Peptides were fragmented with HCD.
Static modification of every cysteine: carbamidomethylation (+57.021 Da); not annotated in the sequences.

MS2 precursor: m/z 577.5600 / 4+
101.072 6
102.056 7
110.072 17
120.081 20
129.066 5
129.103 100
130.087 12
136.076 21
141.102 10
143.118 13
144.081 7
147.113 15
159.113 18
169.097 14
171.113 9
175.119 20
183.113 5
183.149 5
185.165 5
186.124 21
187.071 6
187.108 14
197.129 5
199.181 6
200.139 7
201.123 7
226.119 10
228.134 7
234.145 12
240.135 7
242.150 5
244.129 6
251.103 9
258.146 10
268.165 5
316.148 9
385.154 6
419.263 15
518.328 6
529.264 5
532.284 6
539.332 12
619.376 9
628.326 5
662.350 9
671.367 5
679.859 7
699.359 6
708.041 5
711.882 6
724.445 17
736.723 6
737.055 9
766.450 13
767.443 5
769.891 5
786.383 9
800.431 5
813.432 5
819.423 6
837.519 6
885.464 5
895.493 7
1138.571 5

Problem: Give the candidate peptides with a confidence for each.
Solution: {"VSGLGEKVDVGKDQEFTVKSKG": "firm, 99%"}

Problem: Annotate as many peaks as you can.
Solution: immonium Q at 101.072, immonium E at 102.056, immonium F at 120.081, a2 at 159.113, b2-H2O at 169.097, y2-H2O at 186.124, b2 at 187.108, b3-H2O at 226.119, internal GLG at 228.134, internal SGL-H2O at 240.135, b3 at 244.129, internal SGL at 258.146, y4 at 419.263, y5 at 518.328, y6 at 619.376, y12++ at 662.350, b7 at 671.367, y13++ at 711.882, y21+++ at 736.723, y21+++ iso1 at 737.055, y7 at 766.450, b9 at 885.464, y8 at 895.493, y10 at 1138.571

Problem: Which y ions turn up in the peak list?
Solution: y4, y5, y6, y7, y8, y10, y12, y13 and y21.

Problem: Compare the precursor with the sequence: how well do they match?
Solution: The error is -0.4 ppm relative to the theoretical m/z of 577.5602.

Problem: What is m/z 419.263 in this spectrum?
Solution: The peak at m/z 419.263 is the ion y4, which here means the last 4 residues (KSKG), charge 1+.

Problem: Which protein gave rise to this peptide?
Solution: Filamin-A (FLNA, P21333), residues 976 to 997.